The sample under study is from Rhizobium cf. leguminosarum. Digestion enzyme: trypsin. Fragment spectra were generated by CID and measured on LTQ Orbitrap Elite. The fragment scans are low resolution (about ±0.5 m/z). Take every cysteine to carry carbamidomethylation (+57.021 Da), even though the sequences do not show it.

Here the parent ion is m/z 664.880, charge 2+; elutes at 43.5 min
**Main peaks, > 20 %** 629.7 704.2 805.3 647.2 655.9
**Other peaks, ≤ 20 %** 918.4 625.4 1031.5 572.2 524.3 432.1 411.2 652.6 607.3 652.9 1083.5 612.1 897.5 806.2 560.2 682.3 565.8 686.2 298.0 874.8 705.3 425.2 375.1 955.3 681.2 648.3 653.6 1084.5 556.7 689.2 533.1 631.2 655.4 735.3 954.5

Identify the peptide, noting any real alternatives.
VVVILTGSQGEAR 99%

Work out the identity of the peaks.
y3: 375.1
y4: 432.1
y5: 560.2
y6: 647.2
y7: 704.2
y8: 805.3
y9: 918.4
y10: 1031.5
y11^2+: 565.8
b3: 298.0
b4: 411.2
b5: 524.3
b6: 625.4
b7: 682.3
b9: 897.5
b10: 954.5
b11: 1083.5
y7-H2O: 686.2
b6-H2O: 607.3
precursor-H2O^2+: 655.9
y6 M+1: 648.3
y7 M+1: 705.3
y8 M+1: 806.2
b11 M+1: 1084.5

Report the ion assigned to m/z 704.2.
The peak at m/z 704.2 comes from y7, that is, the last 7 residues (GSQGEAR), charge 1+.